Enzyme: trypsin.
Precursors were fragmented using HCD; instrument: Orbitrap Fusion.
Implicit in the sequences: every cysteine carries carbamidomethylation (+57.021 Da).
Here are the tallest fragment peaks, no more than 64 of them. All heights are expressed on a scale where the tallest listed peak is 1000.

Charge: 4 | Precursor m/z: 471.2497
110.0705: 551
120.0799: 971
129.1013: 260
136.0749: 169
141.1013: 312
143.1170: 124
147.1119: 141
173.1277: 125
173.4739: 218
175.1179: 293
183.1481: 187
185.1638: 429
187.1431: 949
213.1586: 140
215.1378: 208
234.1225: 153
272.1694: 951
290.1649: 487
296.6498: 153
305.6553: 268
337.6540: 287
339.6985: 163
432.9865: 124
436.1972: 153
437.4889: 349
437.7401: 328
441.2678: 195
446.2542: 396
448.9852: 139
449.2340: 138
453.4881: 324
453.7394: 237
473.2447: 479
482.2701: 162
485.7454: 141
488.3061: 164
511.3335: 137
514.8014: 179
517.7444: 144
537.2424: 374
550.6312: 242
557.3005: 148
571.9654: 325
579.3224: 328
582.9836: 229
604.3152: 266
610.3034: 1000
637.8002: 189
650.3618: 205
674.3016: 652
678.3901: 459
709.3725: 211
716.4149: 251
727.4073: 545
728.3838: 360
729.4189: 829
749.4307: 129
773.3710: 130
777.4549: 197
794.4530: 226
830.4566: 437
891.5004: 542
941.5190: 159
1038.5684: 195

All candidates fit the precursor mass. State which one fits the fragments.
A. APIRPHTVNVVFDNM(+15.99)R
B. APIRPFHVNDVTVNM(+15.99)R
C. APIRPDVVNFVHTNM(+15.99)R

The peptide is APIRPDVVNFVHTNM(+15.99)R (C). The number of matched b and y ions is 4 for A, 4 for B and 11 for C.

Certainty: 0.99
Fragment ions: 110.07 [immonium H]; 120.08 [immonium F]; 141.10 [a2]; 175.12 [y1]; 305.66 [y5-CH4SO++]; 337.65 [y5++]; 436.20 [y3]; 453.49 [y15++++]; 453.74 [y15++++ M+1]; 473.24 [y4-CH4SO]; 482.27 [IRPD internal]; 485.75 [y8-CH4SO++]; 517.74 [y8++]; 537.24 [y4]; 571.97 [y14+++]; 579.32 [PIRPD internal]; 604.32 [y15+++]; 610.30 [y5-CH4SO]; 650.36 [b6]; 674.30 [y5]; 678.39 [PIRPDV internal]; 709.37 [y6-CH4SO]; 749.43 [b7]; 773.37 [y6]